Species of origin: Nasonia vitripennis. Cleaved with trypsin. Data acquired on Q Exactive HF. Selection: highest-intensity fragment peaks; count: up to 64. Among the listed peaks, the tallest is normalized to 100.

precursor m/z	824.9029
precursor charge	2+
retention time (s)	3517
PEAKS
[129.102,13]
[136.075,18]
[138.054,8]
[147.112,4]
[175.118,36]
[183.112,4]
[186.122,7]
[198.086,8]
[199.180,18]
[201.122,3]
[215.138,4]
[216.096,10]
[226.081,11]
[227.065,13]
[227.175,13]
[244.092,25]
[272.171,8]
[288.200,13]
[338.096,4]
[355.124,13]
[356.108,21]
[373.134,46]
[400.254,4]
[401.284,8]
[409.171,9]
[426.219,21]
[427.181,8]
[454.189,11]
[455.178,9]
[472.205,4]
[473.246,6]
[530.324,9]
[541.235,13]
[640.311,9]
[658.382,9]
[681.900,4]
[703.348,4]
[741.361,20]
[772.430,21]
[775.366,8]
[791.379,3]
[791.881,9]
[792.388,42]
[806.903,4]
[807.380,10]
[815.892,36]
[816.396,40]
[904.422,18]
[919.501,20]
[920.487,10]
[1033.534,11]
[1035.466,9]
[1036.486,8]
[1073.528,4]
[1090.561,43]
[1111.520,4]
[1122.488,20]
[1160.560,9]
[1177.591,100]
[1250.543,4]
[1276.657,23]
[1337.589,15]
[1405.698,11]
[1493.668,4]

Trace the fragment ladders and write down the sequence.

Converting the precursor at m/z 824.9029 (2+) to neutral mass gives 1647.791 Da.

y ions, from the C-terminus, starting at water plus a proton (19.018):
y1 175.118: +156.100 = R
y2 288.200: +113.082 = L/I
y3 401.284: +113.084 = L/I
y4 530.324: +129.040 = E
y5 658.382: +128.058 = Q
y6 772.430: +114.048 = N
y7 919.501: +147.071 = F
y8 1033.534: +114.033 = N
y9 1090.561: +57.027 = G
y10 1177.591: +87.030 = S
y11 1276.657: +99.066 = V
y12 1405.698: +129.041 = E
Delta (MH+ - last y): 243.10 = a gap that fits D + Q, or E + N, or G + W (order open)

b series, read from the N-terminus, beginning at a proton (1.007):
b2 244.092: +243.085 = a gap that fits D + Q, or E + N, or G + W (order open)
b3 373.134: +129.042 = E
b4 472.205: +99.071 = V

What the steps support is <gap 243.085>EVSGNFNQELLR; they leave the rest open. Each L may be isoleucine.

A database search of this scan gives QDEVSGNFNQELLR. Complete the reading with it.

243.085: QD, 243.086 by calculation
Whole peptide: calculated 1647.785 Da, measured 1647.791.

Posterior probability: 0.99
Labelled peaks: 175.118 is y1; 288.200 is y2; 401.284 is y3; 530.324 is y4; 658.382 is y5; 772.430 is y6; 919.501 is y7; 1033.534 is y8; 1090.561 is y9; 1177.591 is y10; 1276.657 is y11; 1405.698 is y12; 703.348 is y12++; 244.092 is b2; 373.134 is b3; 472.205 is b4; 1073.528 is y9-NH3; 1160.560 is y10-NH3; 226.081 is b2-H2O; 227.065 is b2-NH3; 355.124 is b3-H2O; 356.108 is b3-NH3; 454.189 is b4-H2O; 455.178 is b4-NH3; 216.096 is a2; 815.892 is prec-H2O++; 199.180 is internal LL-CO; 227.175 is internal LL; 816.396 is prec-H2O++ isotope